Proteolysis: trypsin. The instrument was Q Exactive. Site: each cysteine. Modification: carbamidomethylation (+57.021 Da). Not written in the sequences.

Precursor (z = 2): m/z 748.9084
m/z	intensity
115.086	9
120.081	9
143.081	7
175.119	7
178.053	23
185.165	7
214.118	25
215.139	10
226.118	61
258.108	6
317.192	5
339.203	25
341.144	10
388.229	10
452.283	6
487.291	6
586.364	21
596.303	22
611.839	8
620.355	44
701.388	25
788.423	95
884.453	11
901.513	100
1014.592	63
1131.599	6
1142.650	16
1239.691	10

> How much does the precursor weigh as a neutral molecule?
That works out to 1495.802 Da: (m/z − 1.00728) × 2.

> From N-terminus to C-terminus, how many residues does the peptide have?
It has 15 residues.

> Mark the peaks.
175.119 y1
317.192 y3
388.229 y4
586.364 y6
701.388 y7
788.423 y8
901.513 y9
1014.592 y10
1142.650 y11
1239.691 y12
620.355 y12++
143.081 b2
258.108 b3
596.303 b6
611.839 y12-NH3++
115.086 a2
214.118 int(AAA)
226.118 int(PQ)
339.203 int(PQL)
341.144 int(DPQ)
452.283 int(PQLL)

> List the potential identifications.
AADPQLLSDVVAAAR
ID confidence: secure

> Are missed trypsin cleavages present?
No.